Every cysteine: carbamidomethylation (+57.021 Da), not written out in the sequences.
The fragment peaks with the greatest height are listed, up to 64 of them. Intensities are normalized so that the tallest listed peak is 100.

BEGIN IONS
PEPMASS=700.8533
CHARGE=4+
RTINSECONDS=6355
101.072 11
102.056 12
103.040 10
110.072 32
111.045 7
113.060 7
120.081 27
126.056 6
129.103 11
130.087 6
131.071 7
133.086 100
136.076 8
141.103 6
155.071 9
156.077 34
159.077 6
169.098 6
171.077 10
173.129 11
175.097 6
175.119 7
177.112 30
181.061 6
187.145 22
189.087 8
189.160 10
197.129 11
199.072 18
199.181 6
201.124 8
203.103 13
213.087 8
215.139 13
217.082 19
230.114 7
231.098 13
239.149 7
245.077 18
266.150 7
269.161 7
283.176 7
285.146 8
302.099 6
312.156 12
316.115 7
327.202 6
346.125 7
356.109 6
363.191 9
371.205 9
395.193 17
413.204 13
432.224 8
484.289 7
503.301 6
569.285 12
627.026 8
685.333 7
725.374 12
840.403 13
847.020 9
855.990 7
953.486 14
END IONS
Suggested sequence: ESLTEDEATQFLK[GG]QILDGVHYLH 90%
Elemental formula: C124H190N32O42
Monoisotopic mass: 2799.3715 Da
Backbone bonds with an ion: 8 of 22
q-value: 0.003
From protein: Death-associated protein kinase 3 (DAPK3, O43293)
Position in protein: 109-131
Protein's organism: Homo sapiens
Neutral mass: 2799.384 Da
Cleavage: one end was not made by the enzyme
Marked peaks: y1 (156.077) | y2 (269.161) | y3 (432.224) | y4 (569.285) | y4 2+ (285.146) | y6 (725.374) | y6 2+ (363.191) | y7 (840.403) | y8 (953.486) | b2 (217.082) | b2-H2O (199.072) | b3-H2O (312.156) | b4-H2O (413.204) | a1 (102.056) | a2 (189.087) | int DEA (316.115) | int TED (346.125) | int LK[GG]Q (484.289) | int FLK[GG] (503.301) | immonium Q (101.072) | immonium H (110.072) | immonium F (120.081) | immonium Y (136.076)

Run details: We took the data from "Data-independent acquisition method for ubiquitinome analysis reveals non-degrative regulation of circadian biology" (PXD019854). Biological source: Homo sapiens. Sample details: strain: U2OS; material: cells; treatment: MG132 (proteasome inhibitor); dose: 10 µM; time: 4 h; medium: DMEM with 10% fetal bovine serum; extract: diGly (K-ε-GG) antibody enrichment; fraction: pool P2. Peptides were produced with trypsin as the protease. Note that the data were acquired on Q Exactive with HCD fragmentation.